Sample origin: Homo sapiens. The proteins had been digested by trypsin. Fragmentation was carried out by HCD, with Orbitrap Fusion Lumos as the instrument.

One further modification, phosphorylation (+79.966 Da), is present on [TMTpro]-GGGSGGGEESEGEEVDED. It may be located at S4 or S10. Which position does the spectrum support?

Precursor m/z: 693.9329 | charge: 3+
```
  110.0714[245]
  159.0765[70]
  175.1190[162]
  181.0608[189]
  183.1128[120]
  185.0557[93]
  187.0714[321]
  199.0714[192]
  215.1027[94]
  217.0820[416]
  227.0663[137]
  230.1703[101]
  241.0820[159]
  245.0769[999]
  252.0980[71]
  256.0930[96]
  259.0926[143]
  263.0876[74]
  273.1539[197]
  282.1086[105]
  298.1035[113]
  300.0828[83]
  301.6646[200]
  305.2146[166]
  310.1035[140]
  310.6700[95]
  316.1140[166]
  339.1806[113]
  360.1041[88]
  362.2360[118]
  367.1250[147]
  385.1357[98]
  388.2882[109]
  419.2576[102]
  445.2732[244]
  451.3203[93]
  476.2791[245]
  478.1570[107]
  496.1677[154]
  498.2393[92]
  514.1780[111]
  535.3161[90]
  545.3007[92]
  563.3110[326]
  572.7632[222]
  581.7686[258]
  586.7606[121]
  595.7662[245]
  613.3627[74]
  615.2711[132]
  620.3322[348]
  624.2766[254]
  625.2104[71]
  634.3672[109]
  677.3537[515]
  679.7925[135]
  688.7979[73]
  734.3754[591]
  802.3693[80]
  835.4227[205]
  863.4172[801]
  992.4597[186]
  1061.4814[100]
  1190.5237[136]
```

S10, not S4, is consistent with b6 at 677.3537, b7 at 734.3754 and b8 at 863.4172. The site is S10: [TMTpro]-GGGSGGGEES[Phospho]EGEEVDED.

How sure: 99%
Identified fragments: 245.0769 (y2-H2O), 263.0876 (y2), 298.1035 (int. GEE-H2O), 305.2146 (cleaved tag), 316.1140 (int. GEE), 360.1041 (y3-H2O), 362.2360 (b1), 419.2576 (b2), 476.2791 (b3), 535.3161 (a4), 545.3007 (b4-H2O), 563.3110 (b4), 620.3322 (b5), 677.3537 (b6), 734.3754 (b7), 835.4227 (a8), 863.4172 (b8), 992.4597 (b9), 1061.4814 (b10-H3PO4), 1190.5237 (b11-H3PO4)